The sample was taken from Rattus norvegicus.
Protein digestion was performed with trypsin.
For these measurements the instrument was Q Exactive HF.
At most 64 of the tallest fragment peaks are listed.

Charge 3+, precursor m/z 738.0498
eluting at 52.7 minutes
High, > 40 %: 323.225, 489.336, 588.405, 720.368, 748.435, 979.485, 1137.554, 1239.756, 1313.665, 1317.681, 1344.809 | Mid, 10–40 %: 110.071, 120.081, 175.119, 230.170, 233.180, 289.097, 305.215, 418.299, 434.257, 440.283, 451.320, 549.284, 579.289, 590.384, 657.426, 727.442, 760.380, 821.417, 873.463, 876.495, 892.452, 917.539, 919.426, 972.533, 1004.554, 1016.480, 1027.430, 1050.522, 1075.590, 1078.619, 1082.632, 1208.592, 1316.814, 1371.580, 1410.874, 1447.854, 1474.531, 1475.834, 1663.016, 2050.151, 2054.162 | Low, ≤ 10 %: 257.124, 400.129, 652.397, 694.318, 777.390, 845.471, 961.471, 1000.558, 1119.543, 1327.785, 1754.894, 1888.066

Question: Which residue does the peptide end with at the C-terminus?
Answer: Tyrosine, Y.

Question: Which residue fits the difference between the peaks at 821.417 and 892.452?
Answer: It works out to 71.035, which fits alanine (A) (residue mass 71.037).

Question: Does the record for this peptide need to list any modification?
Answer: Yes; a TMTpro tag on the N-terminus and carbamidomethylation on C4.

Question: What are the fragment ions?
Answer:
- b(3), 588.41
- y(6), 720.37
- b(4), 748.44
- b(2), 489.34
- y(11), 1137.55
- y(9), 979.49
- b(5), 876.50
- y(7), 821.42
- y(12), 1208.59
- b(6), 1004.55
- y(10), 1050.52
- y(8), 892.45
- b(7), 1075.59
- whole tag, 305.22
- b(1), 418.30
- y(11)-H2O, 1119.54
- y(9)-H2O, 961.47

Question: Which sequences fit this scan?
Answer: (+304.21)-LAVC(+57.02)QQASASATPTSRPY, 0.99

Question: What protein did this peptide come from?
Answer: Mitochondrial glutamate carrier 2 (Slc25a18, Q505J6), residues 141 to 158.

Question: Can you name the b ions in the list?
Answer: b1, b2, b3, b4, b5, b6 and b7.

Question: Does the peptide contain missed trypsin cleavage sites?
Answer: Missed sites: 0.